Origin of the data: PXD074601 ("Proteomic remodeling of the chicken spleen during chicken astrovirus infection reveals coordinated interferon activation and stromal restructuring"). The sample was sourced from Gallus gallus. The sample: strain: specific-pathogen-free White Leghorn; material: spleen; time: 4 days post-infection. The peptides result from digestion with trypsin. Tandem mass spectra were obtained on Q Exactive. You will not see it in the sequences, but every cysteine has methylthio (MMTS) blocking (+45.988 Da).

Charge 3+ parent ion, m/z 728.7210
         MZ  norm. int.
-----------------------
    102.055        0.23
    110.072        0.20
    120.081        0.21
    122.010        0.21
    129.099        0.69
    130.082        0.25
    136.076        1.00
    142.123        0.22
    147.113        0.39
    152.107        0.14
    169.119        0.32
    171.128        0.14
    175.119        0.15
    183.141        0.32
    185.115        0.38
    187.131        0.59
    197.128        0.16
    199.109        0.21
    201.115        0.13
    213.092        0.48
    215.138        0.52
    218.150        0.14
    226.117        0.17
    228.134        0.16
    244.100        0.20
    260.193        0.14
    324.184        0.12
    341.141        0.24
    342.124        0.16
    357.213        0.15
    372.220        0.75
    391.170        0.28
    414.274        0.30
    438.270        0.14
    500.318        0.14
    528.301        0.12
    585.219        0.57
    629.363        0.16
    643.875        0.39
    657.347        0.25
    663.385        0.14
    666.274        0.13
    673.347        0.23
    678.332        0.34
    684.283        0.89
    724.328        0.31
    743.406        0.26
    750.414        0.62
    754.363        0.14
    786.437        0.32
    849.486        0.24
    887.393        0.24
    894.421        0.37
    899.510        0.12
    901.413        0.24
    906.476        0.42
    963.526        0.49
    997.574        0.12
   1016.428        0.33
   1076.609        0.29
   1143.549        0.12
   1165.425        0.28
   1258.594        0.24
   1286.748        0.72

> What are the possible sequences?
LTPDEGGEVPILNVSYKPQK (99%)

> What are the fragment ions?
imm. E: 102.055
imm. Y: 136.076
y1: 147.113
b2-H2O: 197.128
b2: 215.138
y3: 372.220
int. PILN: 438.270
y4: 500.318
y11^2: 643.875
y18^3: 657.347
y5: 663.385
y6: 750.414
y14^2: 786.437
y7: 849.486
y8: 963.526
y9: 1076.609
y11: 1286.748